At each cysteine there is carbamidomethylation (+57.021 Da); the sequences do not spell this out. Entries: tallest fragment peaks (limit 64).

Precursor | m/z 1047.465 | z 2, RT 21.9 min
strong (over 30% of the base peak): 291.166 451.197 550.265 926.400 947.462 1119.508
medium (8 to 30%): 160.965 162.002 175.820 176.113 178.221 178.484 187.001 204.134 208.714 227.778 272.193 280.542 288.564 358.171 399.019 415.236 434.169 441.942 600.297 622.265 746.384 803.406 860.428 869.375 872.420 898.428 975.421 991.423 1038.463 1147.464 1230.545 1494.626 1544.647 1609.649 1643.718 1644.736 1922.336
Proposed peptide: LEGGKDSCQGDSGGPVVCSGK
Confidence: 99%
Other possibilities: nothing close
Mods: only the fixed ones
Formula: C82H136N26O34S2
Calculated mass: 2092.9154 Da
Intensity explained: 71%
Cleavages seen: 13 of 20
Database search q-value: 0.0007
Taxon: Bos taurus
Termini: one end was not made by the enzyme
Fragment annotation:
mz,ion
204.134,y(2)
291.166,y(3)
451.197,y(4)
550.265,y(5)
746.384,y(7)
803.406,y(8)
860.428,y(9)
947.462,y(10)
1119.508,y(12)
1494.626,y(15)
1609.649,y(16)
869.375,y(17)^2
926.400,y(19)^2
600.297,b(6)
975.421,b(9)
1147.464,b(11)
1544.647,b(16)
1643.718,b(17)
434.169,y(4)-NH3
1230.545,y(13)-NH3
1038.463,p-H2O^2
358.171,internal GGKD

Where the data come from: Species of origin: Homo sapiens. The study characterizes the extracellular matrix of primary liver cancers (hepatocellular carcinoma and cholangiocarcinoma) by decellularizing tumor and adjacent liver tissue and profiling the matrix proteome, alongside mechanical testing. Tumor and adjacent non-tumor matrix scaffolds from patients were analyzed by label-free proteomics, some with repeat injections. The proteins had been digested by trypsin. The instrument was Orbitrap Fusion Lumos, and the fragmentation method was HCD.